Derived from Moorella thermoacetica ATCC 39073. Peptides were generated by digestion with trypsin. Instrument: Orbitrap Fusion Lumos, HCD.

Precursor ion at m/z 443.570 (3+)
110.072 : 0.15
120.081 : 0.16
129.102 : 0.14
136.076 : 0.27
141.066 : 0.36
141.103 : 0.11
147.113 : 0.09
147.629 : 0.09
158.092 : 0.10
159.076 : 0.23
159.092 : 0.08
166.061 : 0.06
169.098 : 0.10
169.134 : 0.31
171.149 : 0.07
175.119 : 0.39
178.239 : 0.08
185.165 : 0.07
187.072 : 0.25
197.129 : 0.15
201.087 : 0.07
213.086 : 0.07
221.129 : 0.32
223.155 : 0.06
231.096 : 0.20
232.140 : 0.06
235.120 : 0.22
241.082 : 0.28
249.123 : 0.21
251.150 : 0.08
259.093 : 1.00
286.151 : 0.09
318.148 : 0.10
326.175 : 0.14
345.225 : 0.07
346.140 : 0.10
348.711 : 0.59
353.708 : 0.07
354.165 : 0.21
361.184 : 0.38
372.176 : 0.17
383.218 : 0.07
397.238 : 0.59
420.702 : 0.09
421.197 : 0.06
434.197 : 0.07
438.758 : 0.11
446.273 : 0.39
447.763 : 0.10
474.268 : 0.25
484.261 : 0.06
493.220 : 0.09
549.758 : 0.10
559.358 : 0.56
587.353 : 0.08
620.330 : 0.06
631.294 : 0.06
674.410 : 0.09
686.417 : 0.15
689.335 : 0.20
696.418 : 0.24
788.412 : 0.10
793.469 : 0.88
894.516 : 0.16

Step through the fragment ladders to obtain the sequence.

The uncharged mass of the precursor at m/z 443.570 (3+) is 1327.688 Da.

y series, reading in from the C-terminus, initial value water plus a proton (19.018):
y1 175.119: +156.101 = R
y2 232.140: +57.021 = G
y3 345.225: +113.085 = L/I
y4 446.273: +101.048 = T
y5 559.358: +113.085 = L/I
y6 696.418: +137.060 = H
y7 793.469: +97.051 = P
y8 894.516: +101.047 = T
Delta (MH+ - last y): 434.18 = a gap of unknown composition

Together the steps give <434.18>TPHLTLGR, with each open stretch written as its mass. Any L could be I.

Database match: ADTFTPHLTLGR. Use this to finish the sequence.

434.18 = ADTF (calculated 434.180)
The whole peptide comes to 1327.688 Da, against 1327.688 measured.

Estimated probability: 99%
Fragment matches:
* 175.119 = y1
* 232.140 = y2
* 345.225 = y3
* 446.273 = y4
* 559.358 = y5
* 696.418 = y6
* 348.711 = y6++
* 793.469 = y7
* 397.238 = y7++
* 894.516 = y8
* 447.763 = y8++
* 187.072 = b2
* 158.092 = y1-NH3
* 438.758 = y8-H2O++
* 620.330 = y11-H2O++
* 159.076 = a2
* 221.129 = internal-TF-CO
* 223.155 = internal-HL-CO
* 235.120 = internal-PH
* 249.123 = internal-TF
* 251.150 = internal-HL
* 110.072 = immonium H
* 120.081 = immonium F